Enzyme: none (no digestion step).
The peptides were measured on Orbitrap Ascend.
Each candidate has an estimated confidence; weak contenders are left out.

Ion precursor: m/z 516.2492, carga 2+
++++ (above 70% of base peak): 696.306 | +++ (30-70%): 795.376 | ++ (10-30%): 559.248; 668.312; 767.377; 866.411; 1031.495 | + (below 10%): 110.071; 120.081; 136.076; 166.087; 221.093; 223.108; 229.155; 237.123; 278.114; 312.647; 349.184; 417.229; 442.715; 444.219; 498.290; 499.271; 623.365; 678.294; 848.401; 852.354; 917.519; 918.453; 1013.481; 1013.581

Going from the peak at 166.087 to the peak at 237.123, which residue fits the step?
Subtraction gives 71.036, which matches the residue mass of alanine (A) (71.037).

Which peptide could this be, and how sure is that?
#1 TRADDHVAF (prob. 0.99)

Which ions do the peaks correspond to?
H immonium 110.071, F immonium 120.081, y1+ 166.087, y2+ 237.123, b4+ 444.219, b5+ 559.248, a6+ 668.312, b6-H2O+ 678.294, b6+ 696.306, a7+ 767.377, b7+ 795.376, b8-H2O+ 848.401, b8+ 866.411, prec+ 1031.495

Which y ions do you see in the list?
y1 and y2.

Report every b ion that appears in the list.
b4, b5, b6, b7 and b8.